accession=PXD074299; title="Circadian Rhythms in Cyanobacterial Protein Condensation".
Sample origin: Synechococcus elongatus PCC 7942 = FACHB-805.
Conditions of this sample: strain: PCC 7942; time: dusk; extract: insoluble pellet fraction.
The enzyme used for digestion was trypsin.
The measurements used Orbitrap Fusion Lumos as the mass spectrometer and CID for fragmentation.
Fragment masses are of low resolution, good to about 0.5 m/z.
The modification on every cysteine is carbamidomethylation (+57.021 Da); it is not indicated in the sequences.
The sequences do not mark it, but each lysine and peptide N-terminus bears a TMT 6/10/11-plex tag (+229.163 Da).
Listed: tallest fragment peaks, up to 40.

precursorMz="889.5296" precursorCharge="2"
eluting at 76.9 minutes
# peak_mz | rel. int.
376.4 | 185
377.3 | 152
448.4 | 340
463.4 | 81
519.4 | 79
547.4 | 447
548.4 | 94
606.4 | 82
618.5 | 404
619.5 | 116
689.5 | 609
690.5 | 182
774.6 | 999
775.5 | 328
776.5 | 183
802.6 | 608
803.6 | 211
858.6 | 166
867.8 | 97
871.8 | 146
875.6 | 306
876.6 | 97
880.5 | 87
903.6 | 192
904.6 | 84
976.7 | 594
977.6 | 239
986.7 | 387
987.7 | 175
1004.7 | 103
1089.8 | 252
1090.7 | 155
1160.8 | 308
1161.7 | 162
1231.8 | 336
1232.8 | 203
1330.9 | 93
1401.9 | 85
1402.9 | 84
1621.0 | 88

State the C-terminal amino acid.
Lysine, K.

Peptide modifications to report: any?
Negative.

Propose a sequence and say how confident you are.
FAVAALTTPATEK, very strong

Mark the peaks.
y1	376.4
b1	377.3
b2	448.4
a3	519.4
b3	547.4
b3 13C	548.4
y3	606.4
b4	618.5
b4 13C	619.5
b5	689.5
b5 13C	690.5
y5	774.6
y5 13C	775.5
b6	802.6
b6 13C	803.6
y6-NH3	858.6
y6	875.6
y6 13C	876.6
precursor-H2O 2+	880.5
b7	903.6
b7 13C	904.6
y7	976.7
y7 13C	977.6
b8-H2O	986.7
b8-H2O 13C	987.7
b8	1004.7
y8	1089.8
y8 13C	1090.7
y9	1160.8
y9 13C	1161.7
y10	1231.8
y10 13C	1232.8
y11	1330.9
y12	1401.9
b12	1402.9

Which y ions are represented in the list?
y1, y3, y5, y6, y7, y8, y9, y10, y11 and y12.

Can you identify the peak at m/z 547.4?
The ion b3 accounts for m/z 547.4: the first 3 residues (FAV), charge 1+.

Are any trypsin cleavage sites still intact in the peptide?
It has none.

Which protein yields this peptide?
Chaperon-like protein for quinone binding in photosystem II (Synpcc7942_2425, Q31KG4), residues 185 to 197 (shared; other genes: 1).